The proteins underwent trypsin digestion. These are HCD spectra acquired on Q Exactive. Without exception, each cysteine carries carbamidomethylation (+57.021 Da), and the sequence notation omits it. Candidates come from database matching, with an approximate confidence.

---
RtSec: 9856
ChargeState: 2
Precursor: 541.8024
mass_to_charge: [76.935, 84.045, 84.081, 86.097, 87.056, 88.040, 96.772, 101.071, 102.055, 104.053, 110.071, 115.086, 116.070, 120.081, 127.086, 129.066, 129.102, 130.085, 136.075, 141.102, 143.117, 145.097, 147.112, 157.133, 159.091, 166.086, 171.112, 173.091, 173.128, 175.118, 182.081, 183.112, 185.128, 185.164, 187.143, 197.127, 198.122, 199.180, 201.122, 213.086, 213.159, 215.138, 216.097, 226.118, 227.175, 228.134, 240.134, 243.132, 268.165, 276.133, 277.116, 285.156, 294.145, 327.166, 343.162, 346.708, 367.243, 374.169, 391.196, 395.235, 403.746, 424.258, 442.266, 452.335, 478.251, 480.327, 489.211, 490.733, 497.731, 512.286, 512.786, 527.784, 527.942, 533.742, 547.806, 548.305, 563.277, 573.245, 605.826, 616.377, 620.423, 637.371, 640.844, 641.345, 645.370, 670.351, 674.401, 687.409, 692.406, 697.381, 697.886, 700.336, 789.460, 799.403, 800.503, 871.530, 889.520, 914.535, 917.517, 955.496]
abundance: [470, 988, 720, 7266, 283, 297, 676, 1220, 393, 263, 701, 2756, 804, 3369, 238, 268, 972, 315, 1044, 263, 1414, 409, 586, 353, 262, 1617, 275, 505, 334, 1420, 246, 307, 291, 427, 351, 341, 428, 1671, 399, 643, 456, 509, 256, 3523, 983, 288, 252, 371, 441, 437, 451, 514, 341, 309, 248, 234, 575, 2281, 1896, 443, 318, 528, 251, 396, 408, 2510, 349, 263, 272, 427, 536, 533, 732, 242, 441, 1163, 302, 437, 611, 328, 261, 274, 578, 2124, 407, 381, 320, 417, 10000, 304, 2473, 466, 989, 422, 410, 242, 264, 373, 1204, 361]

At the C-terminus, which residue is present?
It is phenylalanine (F).

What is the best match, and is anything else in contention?
RPILPDPQF (high)

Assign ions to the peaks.
y1 = 166.086, y2 = 294.145, y3 = 391.196, b3 = 367.243, b4 = 480.327, b6 = 692.406, b6++ = 346.708, b7 = 789.460, b7++ = 395.235, b8 = 917.517, y2-H2O = 276.133, y2-NH3 = 277.116, y3-NH3 = 374.169, b6-H2O = 674.401, a4 = 452.335, a8 = 889.520, int(PQ-CO) = 198.122, int(IL-CO) = 199.180, int(PD) = 213.086, int(PQ) = 226.118, int(IL) = 227.175, imm. Q-NH3 = 84.045, imm. L/I = 86.097, imm. D = 88.040, imm. Q = 101.071, imm. F = 120.081